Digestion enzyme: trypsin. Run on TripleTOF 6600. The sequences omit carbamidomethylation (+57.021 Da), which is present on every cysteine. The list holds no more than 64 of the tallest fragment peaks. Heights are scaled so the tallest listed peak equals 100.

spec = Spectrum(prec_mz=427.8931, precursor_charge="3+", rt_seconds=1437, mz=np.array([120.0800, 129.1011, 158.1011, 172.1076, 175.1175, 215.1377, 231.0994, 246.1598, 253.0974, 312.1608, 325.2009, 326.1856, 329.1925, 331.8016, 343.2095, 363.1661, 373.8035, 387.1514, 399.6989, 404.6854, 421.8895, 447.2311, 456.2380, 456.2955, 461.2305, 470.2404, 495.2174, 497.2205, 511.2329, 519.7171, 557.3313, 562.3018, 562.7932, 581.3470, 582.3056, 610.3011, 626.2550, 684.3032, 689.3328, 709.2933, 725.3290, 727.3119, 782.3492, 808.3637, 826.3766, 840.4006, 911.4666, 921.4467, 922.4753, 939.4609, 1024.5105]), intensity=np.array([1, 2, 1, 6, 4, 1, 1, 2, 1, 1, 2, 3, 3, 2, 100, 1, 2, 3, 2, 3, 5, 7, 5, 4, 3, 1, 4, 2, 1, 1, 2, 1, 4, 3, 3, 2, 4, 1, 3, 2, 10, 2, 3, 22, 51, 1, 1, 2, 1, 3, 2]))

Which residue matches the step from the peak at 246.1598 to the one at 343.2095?
The spacing of 97.0497 matches proline (P), whose residue mass is 97.0528.

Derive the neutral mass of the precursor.
M = (m/z − 1.00728) × 3 = 1280.657 Da.

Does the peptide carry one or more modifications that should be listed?
No, nothing to report.

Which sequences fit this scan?
#1 VMHELDTLPAR (confidence 0.99)

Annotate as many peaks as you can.
y3²⁺ (172.1076), y1 (175.1175), TL internal (215.1377), y2 (246.1598), y3-H2O (325.2009), y3-NH3 (326.1856), y3 (343.2095), b6²⁺ (363.1661), b7-H2O²⁺ (404.6854), precursor-H2O³⁺ (421.8895), y4 (456.2955), b8-H2O²⁺ (461.2305), b8²⁺ (470.2404), HELD internal (495.2174), b4 (497.2205), MHEL internal (511.2329), y5 (557.3313), a5 (582.3056), b5 (610.3011), b6 (725.3290), b7-H2O (808.3637), b7 (826.3766), a8 (911.4666), b8-H2O (921.4467), b8 (939.4609)

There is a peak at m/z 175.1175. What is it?
The ion observed at m/z 175.1175 is y1. It represents the last residue (R), charge 1+.

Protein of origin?
Glutamate decarboxylase (CEY00_Acc05343, A0A2R6RJ67), residues 440 to 450.

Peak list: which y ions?
y1, y2, y3, y4 and y5.